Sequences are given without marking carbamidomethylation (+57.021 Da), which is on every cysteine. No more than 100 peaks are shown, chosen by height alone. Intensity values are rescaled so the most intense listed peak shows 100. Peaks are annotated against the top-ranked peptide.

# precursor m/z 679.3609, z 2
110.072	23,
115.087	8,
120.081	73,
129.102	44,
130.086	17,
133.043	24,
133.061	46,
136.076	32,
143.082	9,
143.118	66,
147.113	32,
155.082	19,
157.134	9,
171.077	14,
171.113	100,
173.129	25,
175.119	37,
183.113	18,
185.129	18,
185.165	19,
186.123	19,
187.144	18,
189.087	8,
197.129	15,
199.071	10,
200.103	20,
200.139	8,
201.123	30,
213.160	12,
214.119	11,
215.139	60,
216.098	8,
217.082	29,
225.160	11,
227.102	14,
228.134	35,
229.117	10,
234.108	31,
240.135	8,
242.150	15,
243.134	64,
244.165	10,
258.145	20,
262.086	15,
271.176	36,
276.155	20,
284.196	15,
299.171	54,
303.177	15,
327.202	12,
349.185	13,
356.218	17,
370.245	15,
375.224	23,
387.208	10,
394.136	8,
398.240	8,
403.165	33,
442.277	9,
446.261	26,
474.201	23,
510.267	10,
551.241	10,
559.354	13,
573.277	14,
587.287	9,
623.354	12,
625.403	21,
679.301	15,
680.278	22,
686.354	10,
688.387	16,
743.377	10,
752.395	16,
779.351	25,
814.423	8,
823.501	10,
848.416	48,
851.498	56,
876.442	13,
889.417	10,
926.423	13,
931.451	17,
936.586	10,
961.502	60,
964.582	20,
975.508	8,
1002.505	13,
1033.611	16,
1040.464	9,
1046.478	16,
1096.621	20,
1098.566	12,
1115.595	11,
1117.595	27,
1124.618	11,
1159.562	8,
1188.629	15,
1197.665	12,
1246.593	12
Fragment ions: [(133.061, "y1 +N"), (234.108, "y2 +T"), (394.136, "y3 +C"), (889.417, "y7"), (1002.505, "y8 +L"), (1115.595, "y9 +L"), (243.134, "b2 +LE"), (356.218, "b3 +L"), (625.403, "b5 +LR"), (851.498, "b7 +PE"), (964.582, "b8 +I"), (1124.618, "b9 +C"), (216.098, "y2-18"), (217.082, "y2-17"), (1098.566, "y9-17"), (215.139, "a2"), (823.501, "a7"), (936.586, "a8"), (1096.621, "a9"), (403.165, "int(EIC)"), (133.043, "imm. C(cam)")]
Suggested sequence: LELLRPEICTN
ID confidence: 99%
PTMs: only the fixed ones; Chemical formula: C58H100N16O19S; Error: +0.1 ppm; Intensity explained: 24%; Cleavages seen: 8 of 10; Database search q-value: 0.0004; Stretches of unproven order: L1-E2, P6-E7

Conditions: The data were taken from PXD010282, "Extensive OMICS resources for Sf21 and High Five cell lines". Organisms in this study: Spodoptera frugiperda and Trichoplusia ni. Protease for the digest: trypsin. Multiply charged fragments may be listed at their singly charged m/z, since the data were charge-deconvoluted.